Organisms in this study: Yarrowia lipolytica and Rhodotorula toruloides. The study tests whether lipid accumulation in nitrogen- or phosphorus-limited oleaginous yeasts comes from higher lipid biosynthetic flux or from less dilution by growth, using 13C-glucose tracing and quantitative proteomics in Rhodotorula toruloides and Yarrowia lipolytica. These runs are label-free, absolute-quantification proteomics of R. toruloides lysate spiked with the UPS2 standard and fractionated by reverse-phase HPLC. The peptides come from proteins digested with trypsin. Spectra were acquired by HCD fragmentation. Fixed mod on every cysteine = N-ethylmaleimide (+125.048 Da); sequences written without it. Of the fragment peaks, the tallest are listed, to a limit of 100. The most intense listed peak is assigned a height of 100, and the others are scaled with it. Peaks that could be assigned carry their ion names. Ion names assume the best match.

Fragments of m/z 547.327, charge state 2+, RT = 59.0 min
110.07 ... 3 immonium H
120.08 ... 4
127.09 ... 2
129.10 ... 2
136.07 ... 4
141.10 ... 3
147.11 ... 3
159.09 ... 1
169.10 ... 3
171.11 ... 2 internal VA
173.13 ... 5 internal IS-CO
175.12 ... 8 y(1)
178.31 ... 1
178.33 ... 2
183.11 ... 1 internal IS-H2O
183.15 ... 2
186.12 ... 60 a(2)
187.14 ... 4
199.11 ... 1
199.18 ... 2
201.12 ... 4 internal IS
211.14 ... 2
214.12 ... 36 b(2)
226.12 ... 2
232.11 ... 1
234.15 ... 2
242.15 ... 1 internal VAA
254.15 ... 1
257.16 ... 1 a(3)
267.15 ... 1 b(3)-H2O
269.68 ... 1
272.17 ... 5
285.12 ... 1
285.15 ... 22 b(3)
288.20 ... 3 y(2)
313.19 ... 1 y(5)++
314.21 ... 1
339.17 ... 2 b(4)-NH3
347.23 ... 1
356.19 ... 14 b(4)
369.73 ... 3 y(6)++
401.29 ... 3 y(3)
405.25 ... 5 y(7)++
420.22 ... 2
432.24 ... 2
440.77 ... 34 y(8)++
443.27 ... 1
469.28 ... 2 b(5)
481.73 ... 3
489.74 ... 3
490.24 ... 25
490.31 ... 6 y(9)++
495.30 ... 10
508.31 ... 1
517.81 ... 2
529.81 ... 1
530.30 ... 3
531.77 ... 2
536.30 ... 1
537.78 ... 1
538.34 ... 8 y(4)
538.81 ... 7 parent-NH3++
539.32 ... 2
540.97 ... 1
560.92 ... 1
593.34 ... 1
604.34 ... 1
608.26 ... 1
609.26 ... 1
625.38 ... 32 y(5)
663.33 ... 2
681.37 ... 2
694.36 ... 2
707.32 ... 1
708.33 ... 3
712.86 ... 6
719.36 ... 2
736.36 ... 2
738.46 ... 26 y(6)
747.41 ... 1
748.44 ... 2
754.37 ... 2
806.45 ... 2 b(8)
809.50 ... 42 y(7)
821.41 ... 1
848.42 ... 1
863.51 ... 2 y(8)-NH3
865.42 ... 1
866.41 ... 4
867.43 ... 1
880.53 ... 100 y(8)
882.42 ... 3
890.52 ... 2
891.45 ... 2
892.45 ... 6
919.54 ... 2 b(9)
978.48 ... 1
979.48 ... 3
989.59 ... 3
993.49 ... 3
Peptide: NVAAISHIIR
Match probability: 0.99
Alternative assignments: none
PTMs: none | Molecular formula: C48H84N16O13 | Calculated mass: 1092.6404 Da | Share of listed intensity explained: 71% | Backbone bonds with an ion: 9 of 9 | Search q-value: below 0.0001 | Specificity: one end was not made by the enzyme